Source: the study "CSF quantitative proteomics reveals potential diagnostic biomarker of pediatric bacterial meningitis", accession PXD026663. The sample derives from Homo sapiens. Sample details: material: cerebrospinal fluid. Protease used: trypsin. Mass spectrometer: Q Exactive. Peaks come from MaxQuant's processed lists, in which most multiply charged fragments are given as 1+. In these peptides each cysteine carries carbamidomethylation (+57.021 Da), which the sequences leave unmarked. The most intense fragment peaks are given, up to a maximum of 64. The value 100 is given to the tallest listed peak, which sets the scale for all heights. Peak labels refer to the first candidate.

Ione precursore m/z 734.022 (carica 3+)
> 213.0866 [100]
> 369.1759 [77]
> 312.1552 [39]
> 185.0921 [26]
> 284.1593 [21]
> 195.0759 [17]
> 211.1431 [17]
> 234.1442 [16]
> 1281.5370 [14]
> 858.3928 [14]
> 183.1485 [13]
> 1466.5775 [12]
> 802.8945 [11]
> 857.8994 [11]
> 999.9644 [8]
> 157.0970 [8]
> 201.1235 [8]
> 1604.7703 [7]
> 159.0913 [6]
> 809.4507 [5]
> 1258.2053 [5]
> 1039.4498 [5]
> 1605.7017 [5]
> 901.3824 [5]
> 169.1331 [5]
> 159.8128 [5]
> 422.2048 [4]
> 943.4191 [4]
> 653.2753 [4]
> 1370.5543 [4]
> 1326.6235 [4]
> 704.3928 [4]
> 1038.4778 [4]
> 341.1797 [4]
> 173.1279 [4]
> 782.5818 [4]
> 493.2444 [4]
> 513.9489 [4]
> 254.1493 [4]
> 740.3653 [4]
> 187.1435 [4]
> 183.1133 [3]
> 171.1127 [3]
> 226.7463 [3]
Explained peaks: 157.0970 -> internal VG | 183.1485 -> internal PI-CO | 185.0921 -> a2 | 195.0759 -> b2-H2O | 211.1431 -> internal PI | 213.0866 -> b2 | 234.1442 -> y2 | 254.1493 -> internal PVG | 284.1593 -> a3 | 312.1552 -> b3 | 341.1797 -> a4 | 369.1759 -> b4 | 422.2048 -> y4 | 493.2444 -> y5 | 653.2753 -> y6 | 857.8994 -> y15-H2O^2+ | 858.3928 -> y15-NH3^2+ | 901.3824 -> y8 | 1281.5370 -> y11 | 1604.7703 -> y14
Peptide candidates: {"[+27.9949]-SPVGVQPILNEHTFCAGMSK": "90%"}
Mods: formylation on the N-terminus
Theoretical neutral mass: 2199.0453 Da
Matched intensity: 76%
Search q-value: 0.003
Order taken from the database: S1-P2, V5-Q6, P7-L9, N10-H12, T13-F14, G17-M18, S19-K20